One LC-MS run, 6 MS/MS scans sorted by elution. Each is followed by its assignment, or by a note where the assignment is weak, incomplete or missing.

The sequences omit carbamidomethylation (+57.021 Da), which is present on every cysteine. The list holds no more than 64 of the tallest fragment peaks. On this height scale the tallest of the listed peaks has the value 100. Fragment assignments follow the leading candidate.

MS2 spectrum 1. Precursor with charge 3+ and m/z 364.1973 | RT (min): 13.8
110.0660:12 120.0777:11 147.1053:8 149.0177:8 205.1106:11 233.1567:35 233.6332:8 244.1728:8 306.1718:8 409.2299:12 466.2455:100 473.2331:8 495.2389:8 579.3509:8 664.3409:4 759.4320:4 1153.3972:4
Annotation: y3++ (205.1106), y4++ (233.6332), y3+ (409.2299), y4+ (466.2455), b6-H2O+ (664.3409)
Peptide matches: {"RQRSPGSFR": "likely, 80%"}

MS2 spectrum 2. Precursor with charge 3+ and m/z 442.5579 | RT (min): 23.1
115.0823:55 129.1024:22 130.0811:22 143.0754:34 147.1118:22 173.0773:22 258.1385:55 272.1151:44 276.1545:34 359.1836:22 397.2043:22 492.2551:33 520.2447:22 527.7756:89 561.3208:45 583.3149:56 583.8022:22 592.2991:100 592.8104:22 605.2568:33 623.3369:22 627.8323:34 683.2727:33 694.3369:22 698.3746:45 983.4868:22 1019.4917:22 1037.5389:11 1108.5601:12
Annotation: a2+ (115.0823), y1-H2O+ (129.1024), y1-NH3+ (130.0811), b2+ (143.0754), y1+ (147.1118), y2-H2O+ (258.1385), b3+ (272.1151), y2+ (276.1545), y9++ (492.2551), y10++ (527.7756), y5+ (561.3208), y11++ (592.2991), y11++ 13C (592.8104), y12++ (627.8323), y6+ (698.3746), y9+ (983.4868), y10-NH3+ (1037.5389)
Peptide matches: {"AAEAGDLHTALEK": "confident, 99%"}
Precursor error: -7.9 ppm
Cleavages seen: 8 of 12
Residues the ladder does not order: G5-L7, T9-L11

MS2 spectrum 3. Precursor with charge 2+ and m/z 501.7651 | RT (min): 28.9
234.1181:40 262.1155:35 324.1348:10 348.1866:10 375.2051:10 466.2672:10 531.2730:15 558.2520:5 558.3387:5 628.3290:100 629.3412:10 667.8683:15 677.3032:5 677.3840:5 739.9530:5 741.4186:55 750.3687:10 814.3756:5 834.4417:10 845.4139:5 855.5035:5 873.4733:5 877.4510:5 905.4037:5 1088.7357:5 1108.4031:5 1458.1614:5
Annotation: y3+ (375.2051), b5+ (628.3290), b5+ 13C (629.3412), y6+ (741.4186), y7+ (855.5035)
Peptide matches: {"M(ox)NLPRAER": "probable, 90%"}
Precursor error: +8.0 ppm
Cleavages seen: 3 of 7
Residues the ladder does not order: L3-R5, A6-R8

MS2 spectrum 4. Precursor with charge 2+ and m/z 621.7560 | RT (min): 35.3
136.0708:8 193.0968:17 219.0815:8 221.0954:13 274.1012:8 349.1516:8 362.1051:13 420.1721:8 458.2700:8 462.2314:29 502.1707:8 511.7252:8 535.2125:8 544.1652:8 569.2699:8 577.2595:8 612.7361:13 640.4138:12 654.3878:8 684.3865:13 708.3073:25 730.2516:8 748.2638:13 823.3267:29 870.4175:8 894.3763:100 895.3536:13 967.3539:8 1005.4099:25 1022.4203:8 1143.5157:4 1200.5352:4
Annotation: a2+ (193.0968), b2+ (221.0954), b3+ (349.1516), int(DMD) (362.1051), b4+ (420.1721), y3+ (462.2314), y8++ (511.7252), b5+ (535.2125), y4+ (577.2595), parent-H2O++ (612.7361), y5+ (708.3073), y6+ (823.3267), y7+ (894.3763), b8+ (967.3539), y8-NH3+ (1005.4099), y8+ (1022.4203)
Peptide matches: {"GYQADMDWEK": "confident, 99%"}
Precursor error: -3.9 ppm
Cleavages seen: 7 of 9
Residues the ladder does not order: G1-Y2, E9-K10

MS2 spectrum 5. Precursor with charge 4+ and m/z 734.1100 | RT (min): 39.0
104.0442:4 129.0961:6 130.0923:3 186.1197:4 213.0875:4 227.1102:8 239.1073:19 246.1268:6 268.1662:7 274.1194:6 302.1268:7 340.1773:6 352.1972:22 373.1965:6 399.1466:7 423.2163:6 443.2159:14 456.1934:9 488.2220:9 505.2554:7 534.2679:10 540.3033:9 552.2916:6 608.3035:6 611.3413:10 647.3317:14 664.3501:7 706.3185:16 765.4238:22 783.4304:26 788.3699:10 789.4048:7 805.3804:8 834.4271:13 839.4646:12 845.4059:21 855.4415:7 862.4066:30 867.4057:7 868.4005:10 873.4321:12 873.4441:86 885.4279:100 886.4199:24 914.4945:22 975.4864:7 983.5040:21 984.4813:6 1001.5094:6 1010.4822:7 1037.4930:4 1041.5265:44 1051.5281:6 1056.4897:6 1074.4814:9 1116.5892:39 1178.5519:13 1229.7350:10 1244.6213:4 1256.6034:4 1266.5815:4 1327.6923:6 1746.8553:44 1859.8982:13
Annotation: int(GK) (186.1197), int(CI-CO) (246.1268), int(PVA) (268.1662), int(CI) (274.1194), int(PEGD) (399.1466), y8++ (443.2159), y4-NH3+ (488.2220), y4+ (505.2554), b6+ (540.3033), b7+ (611.3413), b9-H2O+ (765.4238), b9+ (783.4304), y7+ (788.3699), y16++ (845.4059), y8-H2O+ (867.4057), y8-NH3+ (868.4005), y8+ (885.4279), y8+ 13C (886.4199), b10+ (914.4945), b20++ (975.4864), y9+ (984.4813), y19++ (1010.4822), y10+ (1041.5265), b11-H2O+ (1056.4897), b11+ (1074.4814), y11+ (1178.5519), b13+ (1244.6213), y17+ (1746.8553), y18+ (1859.8982)
Peptide matches: {"ASGKPVAATMCIGPEGDLHGVPPGECAVR": "probable, 90%"}
Precursor error: +3.9 ppm
Cleavages seen: 13 of 28
Residues the ladder does not order: A1-V6, A8-T9, P14-L18, P23-E25, C26-R29

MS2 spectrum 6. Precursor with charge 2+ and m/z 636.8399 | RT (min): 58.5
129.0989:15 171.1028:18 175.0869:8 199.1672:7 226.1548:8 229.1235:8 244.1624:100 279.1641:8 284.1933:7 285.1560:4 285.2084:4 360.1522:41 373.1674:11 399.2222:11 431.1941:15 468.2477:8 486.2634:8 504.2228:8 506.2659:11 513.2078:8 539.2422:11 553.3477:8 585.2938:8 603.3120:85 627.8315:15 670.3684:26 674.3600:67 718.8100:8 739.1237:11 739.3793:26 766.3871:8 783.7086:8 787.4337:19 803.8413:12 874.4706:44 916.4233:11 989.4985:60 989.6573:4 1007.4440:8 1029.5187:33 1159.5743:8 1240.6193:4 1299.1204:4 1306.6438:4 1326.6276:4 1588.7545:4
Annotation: y1-H2O+ (129.0989), y2-H2O+ (226.1548), y2+ (244.1624), b3+ (284.1933), int(PFD) (360.1522), int(GLDS) (373.1674), b4+ (399.2222), int(APFD) (431.1941), b5-H2O+ (468.2477), b5+ (486.2634), y4+ (506.2659), y5-H2O+ (585.2938), y5+ (603.3120), parent-H2O++ (627.8315), b7+ (670.3684), y6+ (674.3600), y7+ (787.4337), y8+ (874.4706), y9+ (989.4985), b10+ (1029.5187), y11+ (1159.5743)
Peptide matches: {"LGLDSLAPFDPK": "confident, 99%"}
Precursor error: -8.6 ppm
Cleavages seen: 8 of 11
Residues the ladder does not order: G2-L3, F9-D10, P11-K12

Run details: Peptides were produced with trypsin as the protease.